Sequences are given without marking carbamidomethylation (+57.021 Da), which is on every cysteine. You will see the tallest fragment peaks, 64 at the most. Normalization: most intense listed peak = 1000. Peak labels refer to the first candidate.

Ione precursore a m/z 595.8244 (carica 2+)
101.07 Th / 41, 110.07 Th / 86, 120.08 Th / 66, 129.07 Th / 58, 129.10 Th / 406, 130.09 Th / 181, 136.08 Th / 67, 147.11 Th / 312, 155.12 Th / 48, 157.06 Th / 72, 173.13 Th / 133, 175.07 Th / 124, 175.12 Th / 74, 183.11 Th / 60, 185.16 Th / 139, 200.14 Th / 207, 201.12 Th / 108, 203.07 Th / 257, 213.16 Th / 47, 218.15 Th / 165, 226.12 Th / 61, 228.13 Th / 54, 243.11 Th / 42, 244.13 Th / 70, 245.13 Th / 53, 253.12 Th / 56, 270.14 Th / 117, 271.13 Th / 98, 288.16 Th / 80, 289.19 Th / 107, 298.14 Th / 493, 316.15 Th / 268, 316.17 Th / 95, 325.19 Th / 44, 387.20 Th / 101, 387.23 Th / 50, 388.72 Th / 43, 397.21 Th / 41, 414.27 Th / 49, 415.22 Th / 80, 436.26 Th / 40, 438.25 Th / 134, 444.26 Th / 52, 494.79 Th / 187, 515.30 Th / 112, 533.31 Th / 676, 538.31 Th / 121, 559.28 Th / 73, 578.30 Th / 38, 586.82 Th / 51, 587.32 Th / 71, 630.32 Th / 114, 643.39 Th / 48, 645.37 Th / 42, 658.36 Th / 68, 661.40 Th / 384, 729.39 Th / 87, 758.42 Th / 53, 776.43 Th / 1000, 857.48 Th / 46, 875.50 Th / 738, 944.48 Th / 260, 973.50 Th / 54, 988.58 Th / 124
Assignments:
imm. F 120.08
y1-H2O+ 129.10
y1-NH3+ 130.09
y1+ 147.11
a2+ 175.07
int. LV-CO 185.16
y2-H2O+ 200.14
y2-NH3+ 201.12
b2+ 203.07
int. LV 213.16
y2+ 218.15
int. DK 244.13
int. PF 245.13
a3+ 288.16
y3+ 289.19
b3-H2O+ 298.14
b3+ 316.15
int. PFA 316.17
int. PFAA 387.20
y7++ 388.72
b4-H2O+ 397.21
b4+ 415.22
y4+ 436.26
y8++ 438.25
int. KPFA 444.26
y9++ 494.79
y5+ 533.31
y10++ 538.31
parent-H2O++ 586.82
y6+ 661.40
y7-H2O+ 758.42
y7+ 776.43
y8-H2O+ 857.48
y8+ 875.50
b9+ 973.50
y9+ 988.58
Possible identities:
  N[+0.9840]SLVDKPFAAK (99%)
Monoisotopic mass: 1189.6343 Da
Share of listed intensity explained: 77%
Bonds covered: 10 of 10
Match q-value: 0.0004
Taxon: Homo sapiens
Measured neutral mass: 1189.634 Da
Residues the ladder does not order: none

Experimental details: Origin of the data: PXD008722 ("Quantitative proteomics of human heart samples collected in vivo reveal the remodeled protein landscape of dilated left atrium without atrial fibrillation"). The sample under study is from Homo sapiens. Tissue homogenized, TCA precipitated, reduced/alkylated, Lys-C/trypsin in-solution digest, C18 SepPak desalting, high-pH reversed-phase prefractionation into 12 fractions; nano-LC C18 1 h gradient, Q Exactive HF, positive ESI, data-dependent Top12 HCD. Experimental condition: material: right atrium biopsy; clinical group: mitral valve regurgitation; fraction: 8. The protease used was trypsin. Peptide fragmentation: HCD.